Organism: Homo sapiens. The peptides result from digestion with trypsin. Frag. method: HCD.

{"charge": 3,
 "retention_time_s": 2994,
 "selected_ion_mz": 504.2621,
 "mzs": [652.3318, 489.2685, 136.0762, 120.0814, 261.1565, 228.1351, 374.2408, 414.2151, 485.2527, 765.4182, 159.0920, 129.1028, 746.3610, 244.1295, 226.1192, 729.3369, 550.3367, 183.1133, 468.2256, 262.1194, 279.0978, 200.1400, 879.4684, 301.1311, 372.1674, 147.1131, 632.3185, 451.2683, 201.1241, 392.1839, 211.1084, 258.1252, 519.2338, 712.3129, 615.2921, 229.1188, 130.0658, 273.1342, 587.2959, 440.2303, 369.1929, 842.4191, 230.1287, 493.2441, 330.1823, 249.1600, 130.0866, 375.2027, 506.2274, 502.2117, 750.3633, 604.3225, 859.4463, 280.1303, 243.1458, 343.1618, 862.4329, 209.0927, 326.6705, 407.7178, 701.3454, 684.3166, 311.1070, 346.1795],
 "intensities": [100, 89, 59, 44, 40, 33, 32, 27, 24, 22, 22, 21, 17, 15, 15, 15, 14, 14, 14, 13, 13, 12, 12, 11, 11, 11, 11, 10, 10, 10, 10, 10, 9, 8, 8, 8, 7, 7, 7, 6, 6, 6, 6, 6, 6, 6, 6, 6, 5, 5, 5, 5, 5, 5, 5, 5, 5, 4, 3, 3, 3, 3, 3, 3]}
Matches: {"LNWAFNLYDINK": "low", "LNWAFNLYDLNK": "low"}
Observed mass: 1509.764 Da
Peak annotations (top candidate):
- y1 +K, 147.1131
- y2 +N, 261.1565
- y3 +I, 374.2408
- y4 +D, 489.2685
- y5 +Y, 652.3318
- y5++, 326.6705
- y6 +L, 765.4182
- y7++ +N, 440.2303
- b2 +LN, 228.1351
- b3 +W, 414.2151
- b4 +A, 485.2527
- b5 +F, 632.3185
- b6 +N, 746.3610
- b7 +L, 859.4463
- y1-H2O, 129.1028
- y1-NH3, 130.0866
- y2-H2O, 243.1458
- y2-NH3, 244.1295
- y7-NH3, 862.4329
- b2-NH3, 211.1084
- b4-NH3, 468.2256
- b5-NH3, 615.2921
- b6-NH3, 729.3369
- b7-NH3, 842.4191
- a2, 200.1400
- a5, 604.3225
- int. DI-CO, 201.1241
- int. DI, 229.1188
- int. WA-CO, 230.1287
- int. WA, 258.1252
- int. FN, 262.1194
- int. NW-CO, 273.1342
- int. YD, 279.0978
- int. NW, 301.1311
- int. DIN, 343.1618
- int. NWA, 372.1674
- int. FNL, 375.2027
- int. LYD, 392.1839
- int. NLYD, 506.2274
- int. NWAF, 519.2338
- immonium F, 120.0814
- immonium Y, 136.0762
- immonium W, 159.0920